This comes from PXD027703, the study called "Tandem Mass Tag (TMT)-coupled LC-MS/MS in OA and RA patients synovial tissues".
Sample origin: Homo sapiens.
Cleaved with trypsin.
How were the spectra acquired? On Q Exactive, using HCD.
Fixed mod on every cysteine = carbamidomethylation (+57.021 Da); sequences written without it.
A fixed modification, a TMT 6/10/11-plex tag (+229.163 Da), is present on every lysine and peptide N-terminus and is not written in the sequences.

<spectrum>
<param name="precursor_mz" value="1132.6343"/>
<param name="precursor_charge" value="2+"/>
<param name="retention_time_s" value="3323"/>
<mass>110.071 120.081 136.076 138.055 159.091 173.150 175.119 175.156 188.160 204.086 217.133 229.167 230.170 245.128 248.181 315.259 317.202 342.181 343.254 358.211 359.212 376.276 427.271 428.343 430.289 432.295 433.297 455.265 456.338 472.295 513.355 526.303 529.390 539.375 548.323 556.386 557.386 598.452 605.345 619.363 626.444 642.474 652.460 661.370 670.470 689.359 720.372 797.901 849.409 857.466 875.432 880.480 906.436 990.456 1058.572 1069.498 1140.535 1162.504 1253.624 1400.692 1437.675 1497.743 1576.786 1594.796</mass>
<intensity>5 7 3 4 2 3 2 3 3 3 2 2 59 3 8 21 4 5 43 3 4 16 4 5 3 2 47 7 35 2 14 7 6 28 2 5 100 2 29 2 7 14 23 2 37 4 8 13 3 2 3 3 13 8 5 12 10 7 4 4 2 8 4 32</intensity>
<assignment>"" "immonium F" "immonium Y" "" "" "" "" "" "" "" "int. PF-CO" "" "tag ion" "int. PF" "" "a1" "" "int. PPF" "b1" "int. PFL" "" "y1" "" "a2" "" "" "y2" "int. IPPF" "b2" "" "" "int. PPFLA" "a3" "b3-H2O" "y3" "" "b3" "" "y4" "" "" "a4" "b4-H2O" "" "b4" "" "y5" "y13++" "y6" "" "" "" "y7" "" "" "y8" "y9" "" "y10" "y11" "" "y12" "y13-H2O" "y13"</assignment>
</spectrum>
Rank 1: IITIPPFLAYGEDGDGK
Confidence in the match: 99%
Mods: only the fixed ones
Elemental formula: C100[13C]8H168N20[15N]2O30
Calculated mass: 2263.2506 Da
Error: +1.5 ppm
Matched intensity: 84%
Cleavages seen: 16 of 16
Source protein: Peptidyl-prolyl cis-trans isomerase FKBP9 (FKBP9, O95302)
Location: 220-236
Order not shown by the fragments: none